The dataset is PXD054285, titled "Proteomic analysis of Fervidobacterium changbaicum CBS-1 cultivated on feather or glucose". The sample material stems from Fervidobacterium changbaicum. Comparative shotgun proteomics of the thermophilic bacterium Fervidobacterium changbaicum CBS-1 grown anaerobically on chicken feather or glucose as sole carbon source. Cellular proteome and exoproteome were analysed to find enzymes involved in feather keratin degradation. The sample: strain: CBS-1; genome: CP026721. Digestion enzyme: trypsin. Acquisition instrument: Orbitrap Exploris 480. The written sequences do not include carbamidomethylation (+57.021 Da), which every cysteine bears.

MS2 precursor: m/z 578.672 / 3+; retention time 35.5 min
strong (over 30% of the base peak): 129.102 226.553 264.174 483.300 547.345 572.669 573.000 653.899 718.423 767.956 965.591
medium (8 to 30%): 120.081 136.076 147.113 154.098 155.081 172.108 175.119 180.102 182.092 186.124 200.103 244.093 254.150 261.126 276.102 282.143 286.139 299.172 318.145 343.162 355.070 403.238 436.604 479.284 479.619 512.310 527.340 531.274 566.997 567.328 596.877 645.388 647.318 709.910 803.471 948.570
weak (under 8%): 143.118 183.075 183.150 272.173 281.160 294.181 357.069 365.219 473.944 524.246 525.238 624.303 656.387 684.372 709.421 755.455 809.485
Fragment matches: y1 +R (175.119) | y2 +P (272.173) | y4 +VR (527.340) | y4^2 (264.174) | y5 +E (656.387) | y6 +V (755.455) | y8 +PI (965.591) | y8^2 (483.300) | y9^2 +K (547.345) | y10^2 +V (596.877) | y11^2 +N (653.899) | y12^2 +E (718.423) | y12^3 (479.284) | y13^2 +V (767.956) | y13^3 (512.310) | y14^2 +A (803.471) | b2 +QA (200.103) | b3 +V (299.172) | y8-NH3 (948.570) | y11-NH3^2 (645.388) | y12-H2O^2 (709.421) | y12-NH3^2 (709.910) | b2-H2O (182.092) | b2-NH3 (183.075) | b3-H2O (281.160) | b3-NH3 (282.143) | b5-H2O (524.246) | b5-NH3 (525.238) | b6-NH3 (624.303) | a2 (172.108) | parent-H2O^3 (572.669) | parent-NH3^3 (573.000) | internal EN (244.093) | internal VEN (343.162) | y12^3 13C (479.619)
ID: QAVENVKPIVEVRPR, probability 99%
Modifications: none; Elemental formula: C76H132N24O22; Calculated monoisotopic mass: 1732.9948 Da; Bond coverage: 12 of 14; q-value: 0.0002; Protein's organism: Fervidobacterium changbaicum; Neutral mass: 1732.994 Da; Order not fixed by the main ion series: P8-I9, V12-R13